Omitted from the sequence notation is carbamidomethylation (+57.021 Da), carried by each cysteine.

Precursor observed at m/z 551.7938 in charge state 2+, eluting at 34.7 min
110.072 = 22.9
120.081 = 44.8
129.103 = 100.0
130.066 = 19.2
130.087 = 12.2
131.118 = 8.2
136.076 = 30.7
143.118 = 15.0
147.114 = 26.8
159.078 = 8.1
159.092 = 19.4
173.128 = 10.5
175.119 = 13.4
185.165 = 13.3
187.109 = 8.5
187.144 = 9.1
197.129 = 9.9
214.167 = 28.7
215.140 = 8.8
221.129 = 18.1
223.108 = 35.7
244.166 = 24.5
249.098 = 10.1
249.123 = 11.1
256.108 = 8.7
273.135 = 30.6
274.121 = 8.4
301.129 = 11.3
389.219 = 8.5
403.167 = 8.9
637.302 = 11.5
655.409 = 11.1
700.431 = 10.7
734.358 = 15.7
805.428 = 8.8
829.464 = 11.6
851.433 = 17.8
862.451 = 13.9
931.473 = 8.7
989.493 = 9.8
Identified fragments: [(129.103, "y1-H2O"), (130.087, "y1-NH3"), (147.114, "y1"), (244.166, "y2"), (256.108, "b2-H2O"), (274.121, "b2"), (403.167, "b3"), (700.431, "y6"), (829.464, "y7"), (989.493, "y8")]
Plausible peptides:
1) LCELLTEPK	99%
Modifications: only the fixed ones | Molecular formula: C48H83N11O16S | Calculated monoisotopic mass: 1101.5740 Da | Mass error: -0.9 ppm | Share of listed intensity explained: 31% | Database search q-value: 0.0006 | Stretches of unproven order: L4-E7

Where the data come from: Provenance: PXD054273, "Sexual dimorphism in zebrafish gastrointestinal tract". Species of origin: Danio rerio. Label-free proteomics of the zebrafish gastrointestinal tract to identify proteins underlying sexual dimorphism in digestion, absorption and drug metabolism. The peptides come from proteins digested with trypsin. Instrument: Q Exactive HF; fragmentation: HCD.